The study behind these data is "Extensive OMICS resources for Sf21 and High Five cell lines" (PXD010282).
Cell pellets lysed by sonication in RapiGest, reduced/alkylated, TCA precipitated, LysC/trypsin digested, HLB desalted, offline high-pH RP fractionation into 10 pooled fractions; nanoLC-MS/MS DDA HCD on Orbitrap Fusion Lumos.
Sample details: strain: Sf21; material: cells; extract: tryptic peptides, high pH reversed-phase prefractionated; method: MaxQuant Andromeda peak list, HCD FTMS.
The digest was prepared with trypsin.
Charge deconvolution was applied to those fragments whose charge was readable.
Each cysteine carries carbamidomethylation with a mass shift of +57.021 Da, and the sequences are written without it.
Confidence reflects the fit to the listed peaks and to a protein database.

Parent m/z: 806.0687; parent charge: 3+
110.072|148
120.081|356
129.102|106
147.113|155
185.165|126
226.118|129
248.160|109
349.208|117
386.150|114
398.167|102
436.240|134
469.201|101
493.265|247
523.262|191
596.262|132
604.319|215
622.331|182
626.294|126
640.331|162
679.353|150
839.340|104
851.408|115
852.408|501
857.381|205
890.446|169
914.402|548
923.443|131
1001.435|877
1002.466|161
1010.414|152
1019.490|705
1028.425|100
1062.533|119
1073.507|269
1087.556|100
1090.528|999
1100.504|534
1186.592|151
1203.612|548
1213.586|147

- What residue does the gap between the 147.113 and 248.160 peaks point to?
  Peak-to-peak difference 101.047; matches threonine (T), residue mass 101.048.

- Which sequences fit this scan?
  - GNIHTVGPNEALIVSGGCFGSTTK - 0.99

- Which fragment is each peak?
  110.072: imm(H); 120.081: imm(F); 129.102: y1-H2O; 147.113: y1; 248.160: y2; 349.208: y3; 398.167: internal GPNE; 436.240: y4; 493.265: y5; 523.262: b5; 604.319: b6-H2O; 622.331: b6; 640.331: y6; 679.353: b7; 857.381: y8; 890.446: b9; 914.402: y9; 1001.435: y10; 1002.466: b10-NH3; 1019.490: b10; 1062.533: a11; 1073.507: b11-NH3; 1090.528: b11; 1100.504: y11; 1186.592: b12-NH3; 1203.612: b12; 1213.586: y12

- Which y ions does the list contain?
  y1, y2, y3, y4, y5, y6, y8, y9, y10, y11 and y12.

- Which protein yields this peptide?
  Flotillin-2 isoform X1 (LOC118274661, A0A9R0ENR5, Spodoptera frugiperda), residues 2 to 25.